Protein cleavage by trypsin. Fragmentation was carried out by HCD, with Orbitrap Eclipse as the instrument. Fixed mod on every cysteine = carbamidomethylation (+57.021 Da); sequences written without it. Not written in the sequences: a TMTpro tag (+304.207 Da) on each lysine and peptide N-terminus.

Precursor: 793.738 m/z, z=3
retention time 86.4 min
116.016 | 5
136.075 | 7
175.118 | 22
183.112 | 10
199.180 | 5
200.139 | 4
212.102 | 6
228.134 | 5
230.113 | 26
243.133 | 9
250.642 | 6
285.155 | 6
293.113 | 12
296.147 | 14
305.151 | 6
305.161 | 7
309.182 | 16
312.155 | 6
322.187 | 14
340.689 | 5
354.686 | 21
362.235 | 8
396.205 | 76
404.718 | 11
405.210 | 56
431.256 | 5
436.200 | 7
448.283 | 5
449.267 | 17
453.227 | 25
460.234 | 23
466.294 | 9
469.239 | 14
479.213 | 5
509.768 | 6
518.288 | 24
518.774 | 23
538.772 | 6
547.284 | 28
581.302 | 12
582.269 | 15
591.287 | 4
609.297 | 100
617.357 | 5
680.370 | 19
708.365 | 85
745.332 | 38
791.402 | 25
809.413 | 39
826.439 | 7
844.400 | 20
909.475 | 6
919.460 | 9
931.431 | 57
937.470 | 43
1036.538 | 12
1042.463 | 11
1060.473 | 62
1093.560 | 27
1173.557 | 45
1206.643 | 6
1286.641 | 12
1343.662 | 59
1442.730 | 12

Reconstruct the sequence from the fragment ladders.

The 3+ precursor ion, m/z 793.738, has neutral mass 2378.192 Da.

y ladder, starting at 19.018 for water plus a proton, read from the C-terminus:
y1 175.118: +156.100 = R
y2 322.187: +147.069 = F
y3 453.227: +131.040 = M
y4 582.269: +129.042 = E
y5 745.332: +163.063 = Y
y6 844.400: +99.068 = V
y7 931.431: +87.031 = S
y8 1060.473: +129.042 = E
y9 1173.557: +113.084 = L/I
y10 1286.641: +113.084 = L/I
y11 1343.662: +57.021 = G
y12 1442.730: +99.068 = V
End of the y ladder to MH+: 936.47 = an open gap

With a proton (1.007) as the starting point, the b ladder from the N-terminus reads:
b1 362.235: +361.228 = G with the terminal +304.21
b2 449.267: +87.032 = S
b3 609.297: +160.030 = C(+57.02)
b4 708.365: +99.068 = V
b5 809.413: +101.048 = T
b6 937.470: +128.057 = Q
b7 1036.538: +99.068 = V
b8 1093.560: +57.022 = G
b9 1206.643: +113.083 = L/I

Peptide match GSCVTQVGLLESVYEMFR; calc. mass 2378.193 Da. Caveat: nothing in these steps tells L from I.

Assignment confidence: 0.99
Labelled peaks: 175.118 y1; 322.187 y2; 453.227 y3; 582.269 y4; 745.332 y5; 844.400 y6; 931.431 y7; 1060.473 y8; 1173.557 y9; 1286.641 y10; 1343.662 y11; 1442.730 y12; 362.235 b1; 449.267 b2; 609.297 b3; 708.365 b4; 809.413 b5; 937.470 b6; 1036.538 b7; 1093.560 b8; 1206.643 b9; 305.161 y2-NH3; 436.200 y3-NH3; 1042.463 y8-H2O; 431.256 b2-H2O; 591.287 b3-H2O; 791.402 b5-H2O; 919.460 b6-H2O; 581.302 a3; 680.370 a4; 909.475 a6; 200.139 int. QV-CO; 212.102 int. TQ-H2O; 228.134 int. QV; 230.113 int. TQ; 243.133 int. LE; 285.155 int. QVG; 293.113 int. YE; 479.213 int. ESVY; 136.075 imm(Y)